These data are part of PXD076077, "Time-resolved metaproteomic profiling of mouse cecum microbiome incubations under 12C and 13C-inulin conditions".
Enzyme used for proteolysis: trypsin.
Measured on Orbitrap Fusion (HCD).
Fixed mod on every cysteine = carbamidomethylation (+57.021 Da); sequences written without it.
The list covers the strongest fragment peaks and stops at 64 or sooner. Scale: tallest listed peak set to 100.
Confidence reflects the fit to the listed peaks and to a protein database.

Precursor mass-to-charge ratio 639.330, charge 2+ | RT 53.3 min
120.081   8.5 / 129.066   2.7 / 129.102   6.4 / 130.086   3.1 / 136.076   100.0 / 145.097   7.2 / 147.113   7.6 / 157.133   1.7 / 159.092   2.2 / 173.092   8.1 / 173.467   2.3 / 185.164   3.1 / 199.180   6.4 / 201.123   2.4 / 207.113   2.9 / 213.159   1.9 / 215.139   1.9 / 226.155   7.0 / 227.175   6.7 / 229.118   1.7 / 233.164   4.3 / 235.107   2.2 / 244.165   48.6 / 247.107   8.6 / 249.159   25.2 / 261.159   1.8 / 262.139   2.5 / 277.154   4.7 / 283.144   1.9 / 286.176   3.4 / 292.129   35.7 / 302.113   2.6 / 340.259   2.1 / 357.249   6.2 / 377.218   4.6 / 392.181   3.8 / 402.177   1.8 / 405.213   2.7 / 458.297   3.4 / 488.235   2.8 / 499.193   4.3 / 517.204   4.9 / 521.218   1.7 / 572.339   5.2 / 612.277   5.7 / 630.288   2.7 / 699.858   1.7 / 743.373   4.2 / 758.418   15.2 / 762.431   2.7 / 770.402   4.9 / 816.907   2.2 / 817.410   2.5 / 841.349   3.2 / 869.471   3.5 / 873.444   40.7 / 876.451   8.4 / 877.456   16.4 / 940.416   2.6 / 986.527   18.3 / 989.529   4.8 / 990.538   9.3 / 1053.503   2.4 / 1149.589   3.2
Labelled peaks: y1 +K at 147.11 | y2 +P at 244.17 | y3 +L at 357.25 | y4 +T at 458.30 | y5 +N at 572.34 | y6 +W at 758.42 | y7 +D at 873.44 | y8 +I at 986.53 | y9 +Y at 1149.59 | b2 +GA at 129.07 | b3 +Y at 292.13 | b4 +I at 405.21 | y1-18 at 129.10 | y1-17 at 130.09 | y2-18 at 226.16 | a4 at 377.22 | internal ID-28 at 201.12 | internal AY-28 at 207.11 | internal TL at 215.14 | internal ID at 229.12 | internal AY at 235.11 | internal YI-28 at 249.16 | internal YI at 277.15 | internal DW at 302.11 | internal YID at 392.18 | internal WNT at 402.18 | internal DWNT at 517.20 | imm Y at 136.08 | imm W at 159.09
Candidate peptides: {"GAYIDWNTLPK": "99%"}
PTMs: none
Formula: C60H88N14O17
Calculated mass: 1276.6452 Da
Cleavages seen: 9 of 10
Residues whose order the peaks leave open: G1-A2
Probable second peptide in the scan: TALFSSVDDIVGPKPEDK [z=3] - b2 at 173.09 | y2 at 262.14 | b3 at 286.18 | y4 at 488.24 | y7 at 770.40 | y8 at 869.47